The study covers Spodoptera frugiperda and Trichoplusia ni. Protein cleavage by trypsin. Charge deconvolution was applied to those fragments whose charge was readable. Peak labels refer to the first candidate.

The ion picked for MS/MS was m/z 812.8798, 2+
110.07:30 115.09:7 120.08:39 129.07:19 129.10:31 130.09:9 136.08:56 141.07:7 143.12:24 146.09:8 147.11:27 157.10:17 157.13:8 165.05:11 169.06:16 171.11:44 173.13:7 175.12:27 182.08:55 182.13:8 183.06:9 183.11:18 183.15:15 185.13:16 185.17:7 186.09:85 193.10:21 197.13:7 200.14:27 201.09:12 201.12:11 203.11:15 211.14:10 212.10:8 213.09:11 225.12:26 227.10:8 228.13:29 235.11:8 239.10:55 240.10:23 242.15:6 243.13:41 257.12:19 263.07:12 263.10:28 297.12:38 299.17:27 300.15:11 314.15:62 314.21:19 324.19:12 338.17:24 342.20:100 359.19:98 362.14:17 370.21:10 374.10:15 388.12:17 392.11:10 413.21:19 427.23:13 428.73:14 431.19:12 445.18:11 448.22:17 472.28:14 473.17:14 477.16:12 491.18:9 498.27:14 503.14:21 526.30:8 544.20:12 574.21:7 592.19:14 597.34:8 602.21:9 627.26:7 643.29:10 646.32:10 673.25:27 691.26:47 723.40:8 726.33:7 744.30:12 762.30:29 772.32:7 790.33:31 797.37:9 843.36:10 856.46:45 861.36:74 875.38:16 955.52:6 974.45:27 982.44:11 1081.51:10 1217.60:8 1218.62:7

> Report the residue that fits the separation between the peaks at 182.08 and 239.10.
The gap amounts to 57.02; the matching residue is glycine (G) at residue mass 57.02.

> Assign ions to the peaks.
182.08 -> y1 +Y, 239.10 -> y2 +G, 338.17 -> y3 +V, 171.11 -> b2 +VA, 300.15 -> b3 +E, 691.26 -> b6 +EM[+15.9949]D, 790.33 -> b7 +V, 861.36 -> b8 +A, 974.45 -> b9 +L, 448.22 -> y4-H2O, 627.26 -> b6-CH4SO, 673.25 -> b6-H2O, 726.33 -> b7-CH4SO, 772.32 -> b7-H2O, 843.36 -> b8-H2O, 143.12 -> a2, 242.15 -> int. ALG, 299.17 -> int. LGQ, 314.15 -> int. GQQ, 362.14 -> int. M[+15.9949]DV, 370.21 -> int. ALGQ, 374.10 -> int. EM[+15.9949]D-H2O, 392.11 -> int. EM[+15.9949]D, 413.21 -> int. GQQV, 427.23 -> int. LGQQ, 477.16 -> int. AEEM[+15.9949], 491.18 -> int. EM[+15.9949]DV, 136.08 -> Imm-Y

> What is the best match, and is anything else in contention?
VAEEM[+15.9949]DVALGQQVGY (confidence 99%)

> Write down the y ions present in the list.
y1, y2 and y3.

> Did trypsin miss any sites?
Count: 0.